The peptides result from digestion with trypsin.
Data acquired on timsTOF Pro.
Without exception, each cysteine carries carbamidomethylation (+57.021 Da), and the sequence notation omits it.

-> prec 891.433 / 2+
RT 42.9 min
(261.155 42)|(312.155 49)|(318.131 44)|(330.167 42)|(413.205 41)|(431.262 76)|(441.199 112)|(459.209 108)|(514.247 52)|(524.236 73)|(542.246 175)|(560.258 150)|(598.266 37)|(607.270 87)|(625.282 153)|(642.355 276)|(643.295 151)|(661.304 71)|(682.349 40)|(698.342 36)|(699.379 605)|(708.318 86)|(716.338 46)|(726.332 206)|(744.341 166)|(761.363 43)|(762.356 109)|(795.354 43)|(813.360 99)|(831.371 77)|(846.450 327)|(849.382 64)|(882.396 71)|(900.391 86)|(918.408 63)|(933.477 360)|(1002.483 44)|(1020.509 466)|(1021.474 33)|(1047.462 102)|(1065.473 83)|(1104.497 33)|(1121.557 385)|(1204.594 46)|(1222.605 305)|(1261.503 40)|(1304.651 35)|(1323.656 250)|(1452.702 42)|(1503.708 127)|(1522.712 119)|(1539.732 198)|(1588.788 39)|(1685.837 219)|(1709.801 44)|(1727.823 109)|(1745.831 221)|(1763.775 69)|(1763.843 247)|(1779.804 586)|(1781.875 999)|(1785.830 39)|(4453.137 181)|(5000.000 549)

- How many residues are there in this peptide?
  A total of 17 residues.

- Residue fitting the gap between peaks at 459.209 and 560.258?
  The step is 101.049; threonine (T) has residue mass 101.048 and matches it.

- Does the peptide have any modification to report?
  No modifications to list.

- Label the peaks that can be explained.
  y2 +NK: 261.155
y4 +GL: 431.262
y6 +PN: 642.355
y7 +G: 699.379
y8 +F: 846.450
y9 +S: 933.477
y10 +S: 1020.509
y11 +T: 1121.557
y12 +T: 1222.605
y13 +T: 1323.656
y14 +E: 1452.702
y15 +S: 1539.732
b3 +ELS: 330.167
b4 +E: 459.209
b5 +T: 560.258
b6 +T: 661.304
b7 +T: 762.356
b8 +S: 849.382
y7-NH3: 682.349
y12-H2O: 1204.594
y15-NH3: 1522.712
y15-H2O^2: 761.363
b3-H2O: 312.155
b4-H2O: 441.199
b5-H2O: 542.246
b6-H2O: 643.295
b7-H2O: 744.341
b8-H2O: 831.371
b9-H2O: 918.408
b10-H2O: 1065.473
b15-H2O: 1503.708
int. SET: 318.131

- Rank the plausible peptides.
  {"ELSETTTSSFGPNGLNK": "99%"}